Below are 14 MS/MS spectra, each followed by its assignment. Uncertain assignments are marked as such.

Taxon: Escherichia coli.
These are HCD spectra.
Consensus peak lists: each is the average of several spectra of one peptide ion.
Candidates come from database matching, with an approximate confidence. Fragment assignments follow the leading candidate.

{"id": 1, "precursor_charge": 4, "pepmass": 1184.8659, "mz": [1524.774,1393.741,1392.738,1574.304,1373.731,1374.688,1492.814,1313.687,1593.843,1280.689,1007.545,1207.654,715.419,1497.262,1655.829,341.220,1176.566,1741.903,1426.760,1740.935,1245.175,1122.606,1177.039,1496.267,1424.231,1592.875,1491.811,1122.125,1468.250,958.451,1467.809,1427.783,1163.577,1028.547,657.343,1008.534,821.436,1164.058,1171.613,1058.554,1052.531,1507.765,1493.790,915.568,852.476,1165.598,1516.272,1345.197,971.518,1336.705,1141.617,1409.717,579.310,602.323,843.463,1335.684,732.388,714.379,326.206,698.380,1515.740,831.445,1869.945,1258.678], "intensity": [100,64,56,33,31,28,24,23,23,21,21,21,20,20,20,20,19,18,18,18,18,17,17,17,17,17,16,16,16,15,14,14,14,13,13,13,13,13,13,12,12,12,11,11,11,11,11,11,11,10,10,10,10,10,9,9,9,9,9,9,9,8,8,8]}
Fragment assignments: 732.388 (y7) | 831.445 (y8) | 1122.125 (y20(2+)) | 1171.613 (y21(2+)) | 1245.175 (y22(2+)) | 1280.689 (y23(2+)) | 1345.197 (y24(2+)) | 1373.731 (y25(2+)) | 1424.231 (y26(2+)) | 1467.809 (y27(2+)) | 1496.267 (y28(2+)) | 1524.774 (y29(2+)) | 1574.304 (y30(2+)) | 1655.829 (y31(2+)) | 1740.935 (y33(2+)) | 341.220 (b3) | 602.323 (b5) | 715.419 (b6) | 843.463 (b7) | 971.518 (b8) | 1028.547 (b9) | 1141.617 (b10) | 1313.687 (b12) | 1426.760 (b13) | 714.379 (y7-H2O) | 1336.705 (y24-NH3(2+)) | 1515.740 (y29-H2O(2+)) | 1516.272 (y29-NH3(2+)) | 698.380 (b6-NH3) | 1409.717 (b13-NH3) | 1427.783 (b13 isotope)
Best candidate: LVQFNIQQGIDGLYVGGSTGEAFVQSLSEREQVLEIVAEEAKGK [99%]
Share of listed intensity explained: 49%; Species: Escherichia coli

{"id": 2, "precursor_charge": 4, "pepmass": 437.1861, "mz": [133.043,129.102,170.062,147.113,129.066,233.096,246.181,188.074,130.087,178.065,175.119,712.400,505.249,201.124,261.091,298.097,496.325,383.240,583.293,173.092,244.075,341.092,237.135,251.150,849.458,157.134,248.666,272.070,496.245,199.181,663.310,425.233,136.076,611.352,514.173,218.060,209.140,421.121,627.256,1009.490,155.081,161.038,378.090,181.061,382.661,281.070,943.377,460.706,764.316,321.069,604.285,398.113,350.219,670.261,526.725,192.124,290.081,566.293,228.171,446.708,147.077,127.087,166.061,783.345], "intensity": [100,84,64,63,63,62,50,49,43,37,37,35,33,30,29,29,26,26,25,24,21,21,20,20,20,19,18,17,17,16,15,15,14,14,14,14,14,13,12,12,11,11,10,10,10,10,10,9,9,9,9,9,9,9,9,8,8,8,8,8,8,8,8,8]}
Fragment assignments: 147.113 (y1) | 246.181 (y2) | 383.240 (y3) | 192.124 (y3(2+)) | 496.325 (y4) | 248.666 (y4(2+)) | 611.352 (y5) | 712.400 (y6) | 849.458 (y7) | 425.233 (y7(2+)) | 1009.490 (y8) | 505.249 (y8(2+)) | 583.293 (y10(2+)) | 663.310 (y11(2+)) | 261.091 (b2) | 421.121 (b3) | 129.102 (y1-H2O) | 130.087 (y1-NH3) | 228.171 (y2-H2O) | 496.245 (y8-H2O(2+)) | 233.096 (a2) | 350.219 (int. LHV) | 378.090 (int. C[+57.0215]C[+57.0215]G) | 514.173 (int. C[+57.0215]HTD) | 133.043 (Imm-C(cam))
Best candidate: MEC[+57.0215]C[+57.0215]GVC[+57.0215]HTDLHVK [99%]
Share of listed intensity explained: 52%; Species: Escherichia coli

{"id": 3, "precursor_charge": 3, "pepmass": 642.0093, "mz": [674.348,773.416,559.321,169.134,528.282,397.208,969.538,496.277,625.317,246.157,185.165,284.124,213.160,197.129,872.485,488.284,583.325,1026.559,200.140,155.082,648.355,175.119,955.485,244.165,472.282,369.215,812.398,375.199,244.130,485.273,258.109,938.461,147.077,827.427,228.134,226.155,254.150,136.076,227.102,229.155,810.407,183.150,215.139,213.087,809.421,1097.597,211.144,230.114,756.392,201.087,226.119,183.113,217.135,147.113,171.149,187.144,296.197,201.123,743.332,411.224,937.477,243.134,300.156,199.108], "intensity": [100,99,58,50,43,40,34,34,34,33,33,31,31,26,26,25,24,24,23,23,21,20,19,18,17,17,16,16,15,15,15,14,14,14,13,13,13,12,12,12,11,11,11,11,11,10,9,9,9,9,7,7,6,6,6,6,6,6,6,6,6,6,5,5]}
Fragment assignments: 175.119 (y1) | 246.157 (y2) | 375.199 (y3) | 488.284 (y4) | 559.321 (y5) | 674.348 (y6) | 773.416 (y7) | 872.485 (y8) | 969.538 (y9) | 485.273 (y9(2+)) | 1026.559 (y10) | 1097.597 (y11) | 213.160 (b2) | 756.392 (b8) | 827.427 (b9) | 955.485 (b11) | 809.421 (b9-H2O) | 810.407 (b9-NH3) | 937.477 (b11-H2O) | 938.461 (b11-NH3) | 185.165 (a2) | 155.082 (int. GP) | 169.134 (int. PV-CO) | 197.129 (int. PV) | 200.140 (int. IN-CO) | 201.087 (int. EA) | 215.139 (int. IE-CO) | 226.119 (int. AGP) | 228.134 (int. IN) | 243.134 (int. IE) | 254.150 (int. GPV) | 296.197 (int. PVV) | 300.156 (int. DAI) | 411.224 (int. PVVD)
Best candidate: LVINSGN[+0.9840]GAAGPVVDAIEAR [80%] or LVIN[+0.9840]SGNGAAGPVVDAIEAR [20%]
Species: Escherichia coli

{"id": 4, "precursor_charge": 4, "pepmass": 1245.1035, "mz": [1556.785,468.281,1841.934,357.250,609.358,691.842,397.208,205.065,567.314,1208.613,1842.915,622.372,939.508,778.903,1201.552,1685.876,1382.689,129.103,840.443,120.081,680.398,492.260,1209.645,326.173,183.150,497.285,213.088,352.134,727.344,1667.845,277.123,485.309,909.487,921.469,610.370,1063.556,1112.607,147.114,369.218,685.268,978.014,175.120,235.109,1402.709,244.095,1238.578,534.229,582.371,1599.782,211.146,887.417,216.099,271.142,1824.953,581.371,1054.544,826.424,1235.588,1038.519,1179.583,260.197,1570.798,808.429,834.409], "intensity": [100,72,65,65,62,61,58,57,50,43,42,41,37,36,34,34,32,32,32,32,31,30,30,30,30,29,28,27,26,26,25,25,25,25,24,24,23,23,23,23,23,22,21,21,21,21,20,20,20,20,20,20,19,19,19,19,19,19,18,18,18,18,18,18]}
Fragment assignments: 147.114 (y1) | 260.197 (y2) | 357.250 (y3) | 485.309 (y5) | 622.372 (y6) | 808.429 (y8) | 909.487 (y9) | 1038.519 (y10) | 1208.613 (y12) | 1402.709 (y14) | 1556.785 (y16) | 778.903 (y16(2+)) | 1685.876 (y17) | 1841.934 (y19) | 921.469 (y19(2+)) | 978.014 (y20(2+)) | 1112.607 (y23(2+)) | 211.146 (b2) | 326.173 (b3) | 397.208 (b4) | 609.358 (b6) | 680.398 (b7) | 840.443 (b8) | 939.508 (b9) | 129.103 (y1-H2O) | 468.281 (y5-NH3) | 567.314 (y11-H2O(2+)) | 1667.845 (y17-H2O) | 834.409 (y17-H2O(2+)) | 1824.953 (y19-NH3) | 1054.544 (y22-NH3(2+)) | 1179.583 (b13-H2O) | 183.150 (a2) | 369.218 (a4) | 581.371 (a6) | 205.065 (int. GM[+15.9949]) | 213.088 (int. PD) | 271.142 (int. VGGG) | 352.134 (int. GM[+15.9949]F) | 120.081 (Imm-F) | 610.370 (b6 isotope) | 1842.915 (y19 isotope)
Best candidate: LPDAVIAC[+57.0215]VGGGSN[+0.9840]AIGM[+15.9949]FADFIN[+0.9840]ETDVGLIGVEPGGHGIETGEHGAPLK [90%]
Share of listed intensity explained: 72%

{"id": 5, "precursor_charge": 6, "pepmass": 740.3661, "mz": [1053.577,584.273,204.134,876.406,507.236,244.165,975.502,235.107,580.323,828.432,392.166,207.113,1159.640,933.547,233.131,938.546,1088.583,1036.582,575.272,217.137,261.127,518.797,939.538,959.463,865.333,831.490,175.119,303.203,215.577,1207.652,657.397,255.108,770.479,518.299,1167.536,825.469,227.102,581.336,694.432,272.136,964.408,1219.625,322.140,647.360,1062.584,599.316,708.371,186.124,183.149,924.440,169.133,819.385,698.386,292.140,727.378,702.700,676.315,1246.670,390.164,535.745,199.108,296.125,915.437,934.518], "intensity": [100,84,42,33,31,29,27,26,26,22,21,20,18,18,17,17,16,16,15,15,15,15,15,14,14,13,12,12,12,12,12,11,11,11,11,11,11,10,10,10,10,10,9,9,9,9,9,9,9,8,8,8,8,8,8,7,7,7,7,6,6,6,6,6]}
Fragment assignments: 175.119 (y1) | 727.378 (y6) | 828.432 (y7) | 975.502 (y8) | 1088.583 (y9) | 1219.625 (y10) | 186.124 (y3-H2O(2+))
Best candidate: MFYDEDYVTALEYGLPPTAGLGIGIDRM[+15.9949]IMLFTNSHTIR [40%] or M[+15.9949]FYDEDYVTALEYGLPPTAGLGIGIDRMIMLFTNSHTIR [10%] or MFYDEDYVTALEYGLPPTAGLGIGIDRMIM[+15.9949]LFTNSHTIR [5%] or anything else [45%]

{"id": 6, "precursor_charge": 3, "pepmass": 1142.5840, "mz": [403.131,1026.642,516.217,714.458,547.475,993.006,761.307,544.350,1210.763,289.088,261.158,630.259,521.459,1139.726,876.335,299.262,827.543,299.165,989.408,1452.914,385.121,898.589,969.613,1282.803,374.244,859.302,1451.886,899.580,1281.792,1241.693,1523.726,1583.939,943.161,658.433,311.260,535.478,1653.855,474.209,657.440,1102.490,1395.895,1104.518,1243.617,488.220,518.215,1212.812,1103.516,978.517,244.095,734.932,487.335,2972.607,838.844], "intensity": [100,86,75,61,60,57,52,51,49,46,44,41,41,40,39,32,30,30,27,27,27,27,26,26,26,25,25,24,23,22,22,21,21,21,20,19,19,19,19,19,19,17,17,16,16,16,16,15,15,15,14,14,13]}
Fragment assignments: 261.158 (y3) | 374.244 (y4) | 487.335 (y5) | 544.350 (y6) | 657.440 (y7) | 714.458 (y8) | 827.543 (y9) | 898.589 (y10) | 969.613 (y11) | 1026.642 (y12) | 1139.726 (y13) | 1210.763 (y14) | 1281.792 (y15) | 488.220 (b4) | 899.580 (y10 isotope) | 1282.803 (y15 isotope)
Best candidate: MENLNM[+15.9949]DLLYM[+15.9949]AAAVMMGLAAIGAAIGIGILGGK [20%] or MENLNMDLLYM[+15.9949]AAAVM[+15.9949]MGLAAIGAAIGIGILGGK [15%] or MENLNMDLLYM[+15.9949]AAAVMM[+15.9949]GLAAIGAAIGIGILGGK [15%] or MENLNM[+15.9949]DLLYMAAAVM[+15.9949]MGLAAIGAAIGIGILGGK [15%] or anything else [35%]

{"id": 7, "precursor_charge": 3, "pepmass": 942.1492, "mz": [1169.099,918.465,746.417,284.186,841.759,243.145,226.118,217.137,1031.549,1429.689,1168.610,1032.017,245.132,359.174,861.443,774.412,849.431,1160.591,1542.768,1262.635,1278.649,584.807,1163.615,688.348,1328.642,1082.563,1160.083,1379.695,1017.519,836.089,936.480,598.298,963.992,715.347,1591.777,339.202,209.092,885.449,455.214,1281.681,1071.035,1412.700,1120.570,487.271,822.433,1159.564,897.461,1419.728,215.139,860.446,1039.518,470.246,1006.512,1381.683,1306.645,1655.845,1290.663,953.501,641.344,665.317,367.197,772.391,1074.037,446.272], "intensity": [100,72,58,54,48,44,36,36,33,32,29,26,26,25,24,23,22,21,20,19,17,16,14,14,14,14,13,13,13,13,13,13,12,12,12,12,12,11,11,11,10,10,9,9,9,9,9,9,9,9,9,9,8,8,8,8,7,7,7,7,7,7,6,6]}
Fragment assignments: 446.272 (y4) | 746.417 (y8) | 861.443 (y9) | 918.465 (y10) | 1031.549 (y11) | 1168.610 (y12) | 584.807 (y12(2+)) | 1328.642 (y13) | 1429.689 (y14) | 715.347 (y14(2+)) | 1542.768 (y15) | 1655.845 (y16) | 885.449 (y17(2+)) | 1006.512 (y19(2+)) | 1071.035 (y20(2+)) | 1120.570 (y21(2+)) | 1169.099 (y22(2+)) | 822.433 (y23(3+)) | 1290.663 (y24(2+)) | 245.132 (b2) | 1160.083 (y22-H2O(2+)) | 1160.591 (y22-NH3(2+)) | 470.246 (b4-H2O) | 217.137 (a2) | 936.480 (precursor-NH3(3+)) | 215.139 (int. IT) | 455.214 (int. PVEE)
Best candidate: MLN[+0.9840]KPVEELNIITC[+57.0215]HLGN[+0.9840]GGSVSAIR [99%]
Share of listed intensity explained: 51%; Species: Escherichia coli

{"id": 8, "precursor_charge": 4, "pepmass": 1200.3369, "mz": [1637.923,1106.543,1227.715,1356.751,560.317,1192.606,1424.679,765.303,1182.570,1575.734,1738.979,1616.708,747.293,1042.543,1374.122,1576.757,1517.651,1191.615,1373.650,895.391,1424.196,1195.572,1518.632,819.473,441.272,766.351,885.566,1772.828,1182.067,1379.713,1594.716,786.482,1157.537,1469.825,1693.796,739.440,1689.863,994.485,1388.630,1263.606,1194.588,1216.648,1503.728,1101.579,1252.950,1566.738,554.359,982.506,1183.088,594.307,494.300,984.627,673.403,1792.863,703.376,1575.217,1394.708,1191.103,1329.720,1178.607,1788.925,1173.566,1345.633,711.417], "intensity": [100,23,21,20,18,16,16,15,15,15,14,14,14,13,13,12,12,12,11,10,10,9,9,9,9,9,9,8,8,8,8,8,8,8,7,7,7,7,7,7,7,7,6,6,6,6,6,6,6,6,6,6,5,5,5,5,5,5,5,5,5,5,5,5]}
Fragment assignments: 1106.543 (y9) | 1594.716 (y13) | 1693.796 (y14) | 1792.863 (y15) | 1182.067 (y21(2+)) | 1263.606 (y22(2+)) | 1373.650 (y24(2+)) | 1424.196 (y25(2+)) | 1575.217 (y29(2+)) | 441.272 (b4) | 554.359 (b5) | 1173.566 (y21-NH3(2+)) | 1566.738 (y29-NH3(2+)) | 1772.828 (y33-NH3(2+)) | 494.300 (int. PPSVL) | 1182.570 (y21(2+) isotope) | 1183.088 (y21(2+) 2nd isotope) | 1424.679 (y25(2+) isotope) | 1575.734 (y29(2+) isotope)
Best candidate: LVDLIN[+0.9840]ASDTPPSVLISGSATGYYGDLGEVVVTEEEPPHNEFTHK [90%]
Share of listed intensity explained: 26%; Species: Escherichia coli

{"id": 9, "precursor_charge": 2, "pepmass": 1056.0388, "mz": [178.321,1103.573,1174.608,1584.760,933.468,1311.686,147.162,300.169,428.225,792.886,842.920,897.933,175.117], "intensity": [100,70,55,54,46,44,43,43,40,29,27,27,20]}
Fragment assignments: 175.117 (y1) | 933.468 (y8) | 1103.573 (y10) | 1174.608 (y11) | 1311.686 (y12) | 1584.760 (y15) | 792.886 (y15(2+)) | 300.169 (b2) | 428.225 (b3) | 897.933 (y17-NH3(2+))
Best candidate: LWQVGTDHAGIATQMVVER [90%]
Share of listed intensity explained: 72%; Species: Escherichia coli

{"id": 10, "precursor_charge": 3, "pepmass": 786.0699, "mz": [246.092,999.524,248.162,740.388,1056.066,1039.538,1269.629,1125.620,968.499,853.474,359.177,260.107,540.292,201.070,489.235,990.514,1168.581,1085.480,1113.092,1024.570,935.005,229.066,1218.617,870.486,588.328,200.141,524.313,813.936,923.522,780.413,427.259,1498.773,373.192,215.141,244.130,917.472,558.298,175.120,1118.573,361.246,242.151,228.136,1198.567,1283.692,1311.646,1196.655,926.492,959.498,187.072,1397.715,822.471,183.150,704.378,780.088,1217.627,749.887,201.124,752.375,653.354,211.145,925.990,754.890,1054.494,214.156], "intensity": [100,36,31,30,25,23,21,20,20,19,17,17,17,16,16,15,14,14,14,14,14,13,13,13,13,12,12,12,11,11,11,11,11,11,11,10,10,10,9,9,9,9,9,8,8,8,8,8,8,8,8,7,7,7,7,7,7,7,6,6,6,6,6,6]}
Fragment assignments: 248.162 (y2) | 361.246 (y3) | 524.313 (y4) | 653.354 (y5) | 740.388 (y6) | 853.474 (y7) | 968.499 (y8) | 1039.538 (y9) | 1168.581 (y10) | 1269.629 (y11) | 1397.715 (y12) | 1498.773 (y13) | 749.887 (y13(2+)) | 813.936 (y14(2+)) | 870.486 (y15(2+)) | 935.005 (y16(2+)) | 999.524 (y17(2+)) | 1056.066 (y18(2+)) | 704.378 (y18(3+)) | 1113.092 (y19(2+)) | 246.092 (b2) | 359.177 (b3) | 959.498 (b8) | 752.375 (b13(2+)) | 925.990 (y16-H2O(2+)) | 926.492 (y16-NH3(2+)) | 990.514 (y17-H2O(2+)) | 229.066 (b2-NH3) | 187.072 (int. AD) | 200.141 (int. NI-CO) | 201.124 (int. IS) | 215.141 (int. IT) | 228.136 (int. NI)
Best candidate: MNIEELKTKTEADISEYITK [99%]
Share of listed intensity explained: 63%

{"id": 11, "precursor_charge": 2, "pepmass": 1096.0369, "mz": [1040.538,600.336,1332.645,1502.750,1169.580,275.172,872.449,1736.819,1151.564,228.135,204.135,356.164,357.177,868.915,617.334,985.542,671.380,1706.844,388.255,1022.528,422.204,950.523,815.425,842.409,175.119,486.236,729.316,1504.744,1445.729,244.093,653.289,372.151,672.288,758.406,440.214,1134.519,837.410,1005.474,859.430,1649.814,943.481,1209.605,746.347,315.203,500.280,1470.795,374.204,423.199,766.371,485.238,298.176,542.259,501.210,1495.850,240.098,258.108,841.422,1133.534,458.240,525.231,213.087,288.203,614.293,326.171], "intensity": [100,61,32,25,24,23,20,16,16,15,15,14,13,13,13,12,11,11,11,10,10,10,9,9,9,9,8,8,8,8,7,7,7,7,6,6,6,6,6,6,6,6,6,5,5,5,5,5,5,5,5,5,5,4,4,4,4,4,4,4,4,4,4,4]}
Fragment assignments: 204.135 (y2) | 275.172 (y3) | 388.255 (y4) | 600.336 (y6) | 671.380 (y7) | 758.406 (y8) | 815.425 (y9) | 872.449 (y10) | 943.481 (y11) | 1040.538 (y12) | 1169.580 (y13) | 1332.645 (y14) | 1445.729 (y15) | 1502.750 (y16) | 1649.814 (y17) | 1706.844 (y18) | 228.135 (b2) | 357.177 (b3) | 485.238 (b4) | 542.259 (b5) | 746.347 (b7) | 859.430 (b8) | 525.231 (b5-NH3) | 729.316 (b7-NH3) | 841.422 (b8-H2O) | 842.409 (b8-NH3) | 1005.474 (b9-NH3) | 1133.534 (b10-H2O) | 1134.519 (b10-NH3) | 213.087 (int. PD) | 240.098 (int. EQ-H2O) | 244.093 (int. NE) | 258.108 (int. EQ) | 326.171 (int. PDI) | 372.151 (int. NEQ)
Best candidate: LNEQGFGLYEPAGGSAPDIAGK [99%]
Share of listed intensity explained: 68%; Species: Escherichia coli

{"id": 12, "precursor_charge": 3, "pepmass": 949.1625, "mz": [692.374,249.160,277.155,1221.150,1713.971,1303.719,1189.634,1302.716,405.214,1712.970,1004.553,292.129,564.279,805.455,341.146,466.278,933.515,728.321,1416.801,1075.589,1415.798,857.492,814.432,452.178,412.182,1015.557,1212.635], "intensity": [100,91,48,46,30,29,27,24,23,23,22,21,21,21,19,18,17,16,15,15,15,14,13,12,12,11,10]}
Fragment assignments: 466.278 (y3) | 692.374 (y5) | 805.455 (y6) | 933.515 (y7) | 1004.553 (y8) | 1075.589 (y9) | 1189.634 (y10) | 1302.716 (y11) | 1415.798 (y12) | 1712.970 (y15) | 1015.557 (y18(2+)) | 814.432 (y22(3+)) | 277.155 (b2) | 405.214 (b3) | 1212.635 (y22-NH3(2+)) | 728.321 (b6-NH3) | 249.160 (a2) | 292.129 (int. YQ) | 341.146 (int. PQD) | 412.182 (int. PQDA) | 1303.719 (y11 isotope) | 1416.801 (y12 isotope) | 1713.971 (y15 isotope)
Best candidate: LYQPQDATTN[+0.9840]PSLILNAAQIPEYRK [85%] or LYQPQDATTNPSLILN[+0.9840]AAQIPEYRK [15%]
Share of listed intensity explained: 87%; Species: Escherichia coli

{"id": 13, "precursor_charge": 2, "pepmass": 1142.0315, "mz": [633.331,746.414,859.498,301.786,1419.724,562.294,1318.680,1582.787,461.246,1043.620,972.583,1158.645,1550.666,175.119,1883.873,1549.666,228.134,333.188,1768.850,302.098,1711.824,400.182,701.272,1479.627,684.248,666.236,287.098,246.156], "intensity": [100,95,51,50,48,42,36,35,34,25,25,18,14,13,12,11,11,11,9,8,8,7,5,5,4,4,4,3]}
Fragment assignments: 175.119 (y1) | 246.156 (y2) | 333.188 (y3) | 461.246 (y5) | 562.294 (y6) | 633.331 (y7) | 746.414 (y8) | 859.498 (y9) | 972.583 (y10) | 1043.620 (y11) | 1158.645 (y12) | 1318.680 (y13) | 1419.724 (y14) | 1582.787 (y15) | 1711.824 (y16) | 1768.850 (y17) | 1883.873 (y18) | 228.134 (b2) | 400.182 (b4) | 701.272 (b7) | 684.248 (b7-NH3) | 287.098 (int. NGD) | 302.098 (int. N[+0.9840]GE)
Best candidate: LNGDN[+0.9840]GEYTC[+57.0215]DALIIATGASAR [95%]
Share of listed intensity explained: 88%; Species: Escherichia coli

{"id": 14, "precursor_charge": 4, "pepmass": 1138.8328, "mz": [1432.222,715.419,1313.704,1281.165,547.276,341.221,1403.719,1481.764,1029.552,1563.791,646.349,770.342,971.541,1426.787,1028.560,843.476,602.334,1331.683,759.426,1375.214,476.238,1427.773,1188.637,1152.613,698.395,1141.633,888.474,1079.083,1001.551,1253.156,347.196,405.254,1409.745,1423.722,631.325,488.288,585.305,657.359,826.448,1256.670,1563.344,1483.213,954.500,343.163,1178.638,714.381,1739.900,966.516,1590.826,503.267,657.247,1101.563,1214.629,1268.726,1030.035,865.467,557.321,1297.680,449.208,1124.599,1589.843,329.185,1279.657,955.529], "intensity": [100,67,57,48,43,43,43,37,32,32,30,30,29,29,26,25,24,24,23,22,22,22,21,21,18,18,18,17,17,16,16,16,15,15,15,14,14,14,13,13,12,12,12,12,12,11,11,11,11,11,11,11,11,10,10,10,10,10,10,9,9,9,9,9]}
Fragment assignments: 347.196 (y3) | 476.238 (y4) | 547.276 (y5) | 646.349 (y6) | 759.426 (y7) | 888.474 (y8) | 1001.551 (y9) | 865.467 (y15(2+)) | 1079.083 (y19(2+)) | 1152.613 (y20(2+)) | 1281.165 (y23(2+)) | 1331.683 (y24(2+)) | 1375.214 (y25(2+)) | 1403.719 (y26(2+)) | 1432.222 (y27(2+)) | 1481.764 (y28(2+)) | 341.221 (b3) | 488.288 (b4) | 602.334 (b5) | 715.419 (b6) | 843.476 (b7) | 1029.552 (b9) | 1427.773 (b13) | 1590.826 (b14) | 329.185 (y3-H2O) | 1423.722 (y27-NH3(2+)) | 585.305 (b5-NH3) | 698.395 (b6-NH3) | 826.448 (b7-NH3) | 954.500 (b8-H2O) | 1124.599 (b10-H2O) | 1409.745 (b13-H2O) | 343.163 (int. GIDG) | 449.208 (int. DGLY) | 503.267 (int. QFNI)
Best candidate: LVQFNIQQ[+0.9840]GIDGLYVGGSTGEAFVQSLSEREQVLEIVAEEAK [65%] or LVQFNIQQGIDGLYVGGSTGEAFVQ[+0.9840]SLSEREQVLEIVAEEAK [20%] or LVQFNIQ[+0.9840]QGIDGLYVGGSTGEAFVQSLSEREQVLEIVAEEAK [5%]
Species: Escherichia coli